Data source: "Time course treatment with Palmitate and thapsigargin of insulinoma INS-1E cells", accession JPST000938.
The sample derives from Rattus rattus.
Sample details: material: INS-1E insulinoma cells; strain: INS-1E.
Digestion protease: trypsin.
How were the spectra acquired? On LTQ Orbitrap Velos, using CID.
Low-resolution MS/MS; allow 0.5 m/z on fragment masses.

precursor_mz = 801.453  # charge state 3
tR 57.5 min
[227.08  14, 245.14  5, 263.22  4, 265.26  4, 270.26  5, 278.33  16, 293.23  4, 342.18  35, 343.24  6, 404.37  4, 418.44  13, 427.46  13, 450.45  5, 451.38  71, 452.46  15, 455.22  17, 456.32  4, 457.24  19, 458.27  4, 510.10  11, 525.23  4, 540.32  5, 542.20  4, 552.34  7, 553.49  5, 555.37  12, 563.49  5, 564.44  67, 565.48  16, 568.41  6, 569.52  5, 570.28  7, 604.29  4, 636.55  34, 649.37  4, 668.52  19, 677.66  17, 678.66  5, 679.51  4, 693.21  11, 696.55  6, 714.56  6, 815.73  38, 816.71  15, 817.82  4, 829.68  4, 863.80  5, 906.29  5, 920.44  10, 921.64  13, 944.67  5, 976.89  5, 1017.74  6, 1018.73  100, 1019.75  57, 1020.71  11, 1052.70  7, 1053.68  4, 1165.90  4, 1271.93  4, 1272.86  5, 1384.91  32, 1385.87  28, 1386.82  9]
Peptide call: [iTRAQ8plex]-LHLFPDEDIPEDILK[iTRAQ8plex] [99%]
Chemical formula: C97[13C]14H176N24[15N]2O32
Monoisotopic mass: 2401.3354 Da
Matched intensity: 71%
Backbone bonds with an ion: 11 of 14
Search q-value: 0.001
Neutral mass: 2401.337 Da
Fragment annotation: b2^2 at 278.33, b1 at 418.44, y1 at 451.38, y1+i at 452.46, b5^2 at 457.24, y6^2 at 510.10, b2 at 555.37, y2 at 564.44, y2+i at 565.48, b8^2 at 636.55, b3 at 668.52, y3 at 677.66, y3+i at 678.66, b9^2 at 693.21, b4 at 815.73, b4+i at 816.71, b12^2 at 863.80, b13^2 at 920.44, y5 at 921.64, b14^2 at 976.89, y6 at 1018.73, y6+i at 1019.75, b8 at 1271.93, b9 at 1384.91, b9+i at 1385.87